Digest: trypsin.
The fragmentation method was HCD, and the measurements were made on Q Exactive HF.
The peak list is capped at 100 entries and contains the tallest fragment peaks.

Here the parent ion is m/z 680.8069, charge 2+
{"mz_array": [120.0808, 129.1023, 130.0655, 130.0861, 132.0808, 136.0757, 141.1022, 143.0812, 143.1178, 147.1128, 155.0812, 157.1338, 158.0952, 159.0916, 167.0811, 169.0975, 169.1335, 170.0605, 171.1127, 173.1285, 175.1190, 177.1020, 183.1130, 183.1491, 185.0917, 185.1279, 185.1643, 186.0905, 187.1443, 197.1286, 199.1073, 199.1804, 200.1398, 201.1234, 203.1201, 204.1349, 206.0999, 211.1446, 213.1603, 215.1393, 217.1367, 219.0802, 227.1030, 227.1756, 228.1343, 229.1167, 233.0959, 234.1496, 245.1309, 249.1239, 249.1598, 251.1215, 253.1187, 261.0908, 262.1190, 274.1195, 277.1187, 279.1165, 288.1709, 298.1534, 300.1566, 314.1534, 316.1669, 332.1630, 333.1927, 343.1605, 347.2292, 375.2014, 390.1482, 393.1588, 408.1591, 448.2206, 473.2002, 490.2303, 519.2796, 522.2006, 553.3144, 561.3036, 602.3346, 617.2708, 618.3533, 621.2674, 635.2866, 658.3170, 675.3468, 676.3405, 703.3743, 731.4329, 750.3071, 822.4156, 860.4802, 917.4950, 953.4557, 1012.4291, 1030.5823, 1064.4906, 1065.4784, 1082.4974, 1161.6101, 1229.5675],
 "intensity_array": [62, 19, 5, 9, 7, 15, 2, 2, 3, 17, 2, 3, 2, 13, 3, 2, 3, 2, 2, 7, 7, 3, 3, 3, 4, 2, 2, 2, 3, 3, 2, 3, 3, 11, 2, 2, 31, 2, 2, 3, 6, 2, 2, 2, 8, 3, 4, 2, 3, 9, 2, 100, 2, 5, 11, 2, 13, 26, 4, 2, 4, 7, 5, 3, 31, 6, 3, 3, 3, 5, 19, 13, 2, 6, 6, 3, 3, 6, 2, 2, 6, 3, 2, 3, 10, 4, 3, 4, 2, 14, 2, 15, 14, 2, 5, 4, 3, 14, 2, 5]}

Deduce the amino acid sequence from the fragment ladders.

Precursor at m/z 680.8069 and 2+, hence neutral mass 1359.599 Da.

y-ion ladder, read starting at the C-terminus, from H2O plus a proton (19.018):
y1 147.1128: +128.0950 = K
y2 333.1927: +186.0799 = W
y3 448.2206: +115.0279 = D
y4 561.3036: +113.0830 = L/I
y5 675.3468: +114.0432 = N
y6 822.4156: +147.0688 = F
y7 953.4557: +131.0401 = M
y8 1082.4974: +129.0417 = E
y9 1229.5675: +147.0701 = F
Gap between the last y ion and the whole peptide (MH+): 131.04 = M

The b ions, taken from the N-terminus, build up from a proton (1.007):
b2 279.1165: +278.1092 = a gap that may be D + Y, or F + M (this step gives no order)
b3 408.1591: +129.0426 = E

Sequence matched: MFEMFNLDWK (theoretical mass 1359.599 Da). These steps cannot tell L from I.

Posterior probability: 99%
Fragment assignments:
120.0808  imm(F)
129.1023  y1-H2O
130.0861  y1-NH3
147.1128  y1
159.0916  imm(W)
200.1398  int. NL-CO
201.1234  int. LD-CO
228.1343  int. NL
229.1167  int. LD
233.0959  int. EM-CO
249.1239  int. FE-CO
251.1215  a2
261.0908  int. EM
262.1190  int. FN
277.1187  int. FE
279.1165  b2
316.1669  y2-NH3
333.1927  y2
343.1605  int. NLD
375.2014  int. FNL
390.1482  b3-H2O
393.1588  int. MFN
408.1591  b3
448.2206  y3
490.2303  int. FNLD
522.2006  int. EMFN
561.3036  y4
658.3170  y5-NH3
675.3468  y5
822.4156  y6
953.4557  y7
1064.4906  y8-H2O
1065.4784  y8-NH3
1082.4974  y8
1229.5675  y9